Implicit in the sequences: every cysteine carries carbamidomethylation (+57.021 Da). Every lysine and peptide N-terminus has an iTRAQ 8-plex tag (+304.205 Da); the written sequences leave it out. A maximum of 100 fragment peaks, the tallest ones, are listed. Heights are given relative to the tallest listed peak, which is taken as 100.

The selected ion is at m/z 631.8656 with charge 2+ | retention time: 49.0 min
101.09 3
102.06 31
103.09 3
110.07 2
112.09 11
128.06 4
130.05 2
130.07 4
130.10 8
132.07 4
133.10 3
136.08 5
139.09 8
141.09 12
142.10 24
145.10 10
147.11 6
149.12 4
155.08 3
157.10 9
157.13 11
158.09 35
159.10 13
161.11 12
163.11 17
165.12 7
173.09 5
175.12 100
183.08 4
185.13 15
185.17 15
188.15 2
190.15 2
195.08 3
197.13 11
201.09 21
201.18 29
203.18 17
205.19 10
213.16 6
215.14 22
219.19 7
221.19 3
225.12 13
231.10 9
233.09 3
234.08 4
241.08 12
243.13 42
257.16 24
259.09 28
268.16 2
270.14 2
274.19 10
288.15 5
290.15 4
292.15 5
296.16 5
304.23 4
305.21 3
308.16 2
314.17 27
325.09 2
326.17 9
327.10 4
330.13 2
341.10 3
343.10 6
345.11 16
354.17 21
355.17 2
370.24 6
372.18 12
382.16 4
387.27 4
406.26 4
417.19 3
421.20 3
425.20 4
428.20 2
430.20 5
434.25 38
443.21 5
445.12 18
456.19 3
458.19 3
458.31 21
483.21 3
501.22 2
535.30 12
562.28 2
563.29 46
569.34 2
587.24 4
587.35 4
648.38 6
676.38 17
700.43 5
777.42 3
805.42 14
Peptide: EELEALVR (about even) / EELEAIVR (about even)
Fragment matches, taking the likeliest candidate: 102.06: imm E | 112.09: imm R-NH3 | 158.09: y1-NH3 | 175.12: y1 | 257.16: y2-NH3 | 274.19: y2 | 296.16: internal LEA-H2O | 305.21: intact tag | 314.17: internal LEA | 354.17: internal ELE-H2O | 355.17: internal ELE-H2O iso1 | 370.24: y3-NH3 | 372.18: internal ELE | 387.27: y3 | 406.26: a1 | 434.25: b1 | 443.21: internal ELEA | 458.31: y4 | 535.30: a2 | 563.29: b2 | 569.34: y5-H2O | 587.35: y5 | 648.38: a3 | 676.38: b3 | 700.43: y6 | 777.42: a4 | 805.42: b4

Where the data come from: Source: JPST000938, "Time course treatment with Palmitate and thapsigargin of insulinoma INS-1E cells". The sample originates from Rattus rattus. Sample conditions: material: INS-1E insulinoma cells; strain: INS-1E. Digestion of the proteins employed trypsin. MS2 spectra: HCD, acquired on LTQ Orbitrap Velos.